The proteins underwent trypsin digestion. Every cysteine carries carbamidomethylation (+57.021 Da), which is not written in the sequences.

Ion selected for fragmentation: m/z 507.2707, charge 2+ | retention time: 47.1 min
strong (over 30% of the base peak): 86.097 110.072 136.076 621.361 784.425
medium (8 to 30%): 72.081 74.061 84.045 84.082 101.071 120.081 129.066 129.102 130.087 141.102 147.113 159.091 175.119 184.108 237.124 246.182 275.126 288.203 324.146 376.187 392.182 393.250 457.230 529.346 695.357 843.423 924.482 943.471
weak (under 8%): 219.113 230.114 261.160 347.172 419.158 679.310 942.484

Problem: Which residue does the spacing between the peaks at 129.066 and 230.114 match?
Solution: Measured gap 101.048 versus residue mass 101.048: a match to threonine (T).

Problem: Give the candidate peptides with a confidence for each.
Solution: AGTYDIFVK, very strong

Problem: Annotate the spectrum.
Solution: 72.081 -> immonium V, 74.061 -> immonium T, 84.082 -> immonium K-NH3, 86.097 -> immonium L/I, 101.071 -> a2, 120.081 -> immonium F, 129.066 -> b2, 129.102 -> y1-H2O, 130.087 -> y1-NH3, 136.076 -> immonium Y, 147.113 -> y1, 230.114 -> b3, 246.182 -> y2, 261.160 -> internal IF, 376.187 -> internal DIF, 392.182 -> internal YDI, 393.250 -> y3, 621.361 -> y5, 784.425 -> y6, 924.482 -> y8-H2O

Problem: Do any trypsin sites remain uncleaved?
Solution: Zero missed sites.

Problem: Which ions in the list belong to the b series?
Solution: b2 and b3.